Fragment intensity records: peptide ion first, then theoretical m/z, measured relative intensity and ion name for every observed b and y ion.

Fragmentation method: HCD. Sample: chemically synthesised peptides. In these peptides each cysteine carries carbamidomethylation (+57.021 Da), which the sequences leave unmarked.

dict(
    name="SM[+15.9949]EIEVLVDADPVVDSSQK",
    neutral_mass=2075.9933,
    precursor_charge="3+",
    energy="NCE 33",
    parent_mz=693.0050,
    mz=[147.113, 225.121, 235.075, 275.171, 362.203, 364.117, 430.230, 449.235, 477.201, 564.262, 606.244, 663.331, 705.312, 762.399, 818.396, 859.452, 974.479, 1045.516, 1160.543],
    y=[18, 4, 12, 3, 9, 26, 43, 21, 15, 32, 21, 54, 44, 21, 28, 100, 22, 16, 21],
    ann=["y1", "y4(2+)", "b2", "y2", "y3", "b3", "y8(2+)", "y4", "b4", "y5", "b5", "y6", "b6", "y7", "b7", "y8", "y9", "y10", "y11"]
)

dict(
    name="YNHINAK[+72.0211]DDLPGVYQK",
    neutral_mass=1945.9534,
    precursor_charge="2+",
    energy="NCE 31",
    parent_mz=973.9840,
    mz=[147.113, 275.171, 415.172, 438.235, 528.257, 537.303, 594.325, 691.377, 710.359, 713.337, 804.461, 835.431, 892.452, 913.453, 919.488, 1028.480, 1034.515, 1143.506, 1234.631, 1256.591, 1410.665, 1419.711, 1509.733, 1532.796, 1672.797, 1800.855],
    y=[95, 12, 73, 35, 19, 9, 6, 100, 2, 2, 22, 46, 35, 12, 1, 4, 14, 19, 5, 22, 6, 41, 9, 5, 2, 2],
    ann=["y1", "y2", "b3", "y3", "b4", "y4", "y5", "y6", "y12(2+)", "b6", "y7", "y14(2+)", "y15(2+)", "b7", "y8", "b8", "y9", "b9", "y10", "b10", "b12", "y12", "b13", "y13", "b14", "b15"]
)

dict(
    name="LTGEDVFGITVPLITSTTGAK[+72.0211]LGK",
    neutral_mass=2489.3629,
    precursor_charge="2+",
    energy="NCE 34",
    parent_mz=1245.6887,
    mz=[147.113, 204.134, 215.139, 317.218, 516.230, 517.334, 588.372, 615.298, 645.393, 746.441, 762.367, 819.388, 847.488, 934.520, 1035.568, 1148.652, 1358.789, 1457.857, 1558.905, 1729.011, 1876.079],
    y=[6, 7, 10, 8, 15, 20, 5, 10, 23, 17, 6, 6, 13, 21, 30, 12, 100, 10, 26, 7, 8],
    ann=["y1", "y2", "b2", "y3", "b5", "y4", "y5", "b6", "y6", "y7", "b7", "b8", "y8", "y9", "y10", "y11", "y13", "y14", "y15", "y17", "y18"]
)

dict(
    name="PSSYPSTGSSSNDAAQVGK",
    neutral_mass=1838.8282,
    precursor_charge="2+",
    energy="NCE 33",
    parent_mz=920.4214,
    mz=[147.113, 185.092, 204.134, 272.124, 303.203, 431.261, 435.187, 573.336, 703.331, 1038.438, 1120.523, 1221.571, 1308.603, 1405.655],
    y=[30, 67, 56, 97, 42, 19, 35, 31, 27, 14, 50, 35, 29, 100],
    ann=["y1", "b2", "y2", "b3", "y3", "y4", "b4", "y6", "y15(2+)", "b11", "y12", "y13", "y14", "y15"]
)

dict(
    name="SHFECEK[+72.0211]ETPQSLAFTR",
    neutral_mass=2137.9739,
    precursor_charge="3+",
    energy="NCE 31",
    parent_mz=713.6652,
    mz=[175.119, 225.098, 276.167, 331.124, 372.167, 460.253, 494.272, 501.209, 510.777, 607.356, 610.748, 661.240, 694.388, 723.304, 739.878, 822.447, 919.500, 932.415, 982.938, 1020.547, 1026.478, 1149.590, 1220.489, 1349.706],
    y=[100, 57, 5, 4, 48, 56, 29, 48, 5, 13, 29, 1, 53, 4, 3, 18, 89, 3, 9, 15, 4, 7, 1, 2],
    ann=["y1", "b2", "y2", "b5(2+)", "b3", "y8(2+)", "y4", "b4", "y9(2+)", "y5", "b9(2+)", "b5", "y6", "b11(2+)", "y12(2+)", "y7", "y8", "b15(2+)", "b16(2+)", "y9", "y16(2+)", "y10", "b9", "y11"]
)

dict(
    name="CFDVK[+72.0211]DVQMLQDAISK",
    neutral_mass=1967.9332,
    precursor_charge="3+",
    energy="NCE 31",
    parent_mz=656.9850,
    mz=[147.113, 234.145, 331.179, 347.229, 361.663, 418.266, 453.242, 517.271, 533.293, 661.352, 724.377, 774.436, 811.863, 905.476, 1033.535, 1247.630],
    y=[26, 75, 9, 38, 7, 31, 22, 2, 40, 95, 1, 79, 10, 100, 59, 6],
    ann=["y1", "y2", "y6(2+)", "y3", "b5(2+)", "y4", "y8(2+)", "y9(2+)", "y5", "y6", "y12(2+)", "y7", "b13(2+)", "y8", "y9", "y11"]
)

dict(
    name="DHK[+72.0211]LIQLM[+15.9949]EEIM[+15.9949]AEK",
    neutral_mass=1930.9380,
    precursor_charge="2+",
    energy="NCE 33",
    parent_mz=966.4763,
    mz=[147.113, 253.093, 453.209, 494.228, 566.293, 679.377, 807.436, 920.520, 1253.575],
    y=[42, 76, 100, 12, 43, 10, 16, 13, 14],
    ann=["y1", "b2", "b3", "y4", "b4", "b5", "b6", "b7", "y10"]
)

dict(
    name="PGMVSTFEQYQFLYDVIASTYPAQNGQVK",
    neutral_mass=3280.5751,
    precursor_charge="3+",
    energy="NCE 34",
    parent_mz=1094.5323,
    mz=[147.113, 155.081, 246.181, 286.122, 337.185, 385.190, 421.230, 431.261, 472.222, 502.762, 545.304, 573.270, 673.363, 720.339, 744.400, 841.453, 849.381, 977.440, 1004.516, 1105.564, 1140.503, 1192.596, 1263.633, 1268.562, 1376.717, 1415.630, 1528.714, 1806.804],
    y=[4, 4, 2, 14, 2, 21, 4, 10, 7, 3, 16, 3, 9, 9, 5, 100, 15, 20, 34, 16, 12, 27, 23, 30, 6, 24, 10, 8],
    ann=["y1", "b2", "y2", "b3", "y6(2+)", "b4", "y8(2+)", "y4", "b5", "y9(2+)", "y5", "b6", "y6", "b7", "y7", "y8", "b8", "b9", "y9", "y10", "b10", "y11", "y12", "b11", "y13", "b12", "b13", "b15"]
)

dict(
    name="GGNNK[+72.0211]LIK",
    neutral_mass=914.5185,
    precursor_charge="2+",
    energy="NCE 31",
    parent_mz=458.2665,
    mz=[115.050, 147.113, 229.093, 260.197, 272.130, 343.136, 373.281, 385.214, 543.252, 573.397, 656.336, 687.440, 769.420, 801.483],
    y=[23, 100, 11, 33, 1, 5, 13, 5, 4, 13, 4, 17, 5, 11],
    ann=["b2", "y1", "b3", "y2", "b5(2+)", "b4", "y3", "b7(2+)", "b5", "y4", "b6", "y5", "b7", "y6"]
)